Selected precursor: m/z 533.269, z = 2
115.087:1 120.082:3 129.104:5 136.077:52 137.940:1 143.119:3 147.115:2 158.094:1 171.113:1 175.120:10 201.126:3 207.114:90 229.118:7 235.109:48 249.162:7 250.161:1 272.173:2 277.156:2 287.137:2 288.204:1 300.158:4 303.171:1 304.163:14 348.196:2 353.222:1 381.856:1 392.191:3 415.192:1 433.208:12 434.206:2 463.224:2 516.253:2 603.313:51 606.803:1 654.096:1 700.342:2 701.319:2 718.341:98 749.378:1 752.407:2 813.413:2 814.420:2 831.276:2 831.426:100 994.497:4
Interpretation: AYLDAVEER (prob. 0.99)
Modified residues: none; Elemental formula: C46H72N12O17; Theoretical neutral mass: 1064.5138 Da; Matched intensity: 94%; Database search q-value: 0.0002; From protein: ATPase AAA-type core domain-containing protein (C3Y92_03170, A0A4P6HIR0); Measured neutral mass: 1064.523 Da; Order not fixed by the main ion series: A5-V6
Fragment matches:
136.077: imm(Y)
143.119: internal AV-CO
158.094: y1-NH3+
171.113: internal AV
175.120: y1+
201.126: internal LD-CO
207.114: a2+
229.118: internal LD
235.109: b2+
249.162: internal YL-CO
277.156: internal YL
287.137: y2-NH3+
300.158: internal LDA
304.163: y2+
348.196: b3+
415.192: y3-H2O+
433.208: y3+
463.224: b4+
516.253: b5-H2O+
603.313: y5+
701.319: y6-NH3+
718.341: y6+
813.413: y7-H2O+
814.420: y7-H2O+ isotope
831.426: y7+
994.497: y8+

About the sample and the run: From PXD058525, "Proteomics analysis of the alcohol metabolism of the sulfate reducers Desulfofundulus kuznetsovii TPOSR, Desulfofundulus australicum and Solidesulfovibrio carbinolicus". Recorded for this sample: material: cells; genotype: wild type; treatment: electron donor: ethanol; dose: 20 mM; medium: sulfate basal medium with cobalt and vitamin B12; time: mid-exponential phase. The enzyme used for digestion was trypsin. MS2 spectra: HCD, acquired on Orbitrap Exploris 480.